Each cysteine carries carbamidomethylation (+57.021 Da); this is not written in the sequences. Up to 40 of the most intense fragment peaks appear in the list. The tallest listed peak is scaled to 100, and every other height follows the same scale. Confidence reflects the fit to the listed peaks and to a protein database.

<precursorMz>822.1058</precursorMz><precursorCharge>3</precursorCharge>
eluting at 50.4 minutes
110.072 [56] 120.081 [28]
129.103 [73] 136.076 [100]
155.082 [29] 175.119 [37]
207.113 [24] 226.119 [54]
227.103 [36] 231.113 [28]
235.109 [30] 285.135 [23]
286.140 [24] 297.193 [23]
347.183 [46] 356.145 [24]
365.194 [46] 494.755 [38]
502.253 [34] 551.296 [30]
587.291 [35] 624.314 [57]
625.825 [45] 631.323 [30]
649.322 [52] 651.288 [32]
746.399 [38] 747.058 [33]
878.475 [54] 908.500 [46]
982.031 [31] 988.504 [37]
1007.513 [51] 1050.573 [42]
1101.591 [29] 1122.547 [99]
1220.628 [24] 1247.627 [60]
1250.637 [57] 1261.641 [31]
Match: NLHHFPLELLKDEGLQYLER
Confidence: secure, 99%
Other contenders: nothing close
Chemical formula: C113H174N30O32 | Precursor mass error: +1.8 ppm | Intensity explained: 61% | Bond coverage: 11 of 19 | Source protein: Leucine-rich repeat-containing protein 28 (LRRC28, Q86X40) | Position in protein: 26-45 | Neutral mass: 2463.296 Da
Peak assignments: 110.072: immonium H | 120.081: immonium F | 136.076: immonium Y | 175.119: y1 | 285.135: int HF | 347.183: b3-H2O | 365.194: b3 | 494.755: b8++ | 502.253: b4 | 551.296: b9++ | 625.825: y10++ | 649.322: b5 | 746.399: y18+++ | 878.475: y7 | 908.500: y15++ | 982.031: y16++ | 988.504: b8 | 1007.513: y8 | 1050.573: y17++ | 1101.591: b9 | 1122.547: y9 | 1250.637: y10

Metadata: The sample was prepared from Homo sapiens. Protein cleavage by trypsin. The method of fragmentation was HCD.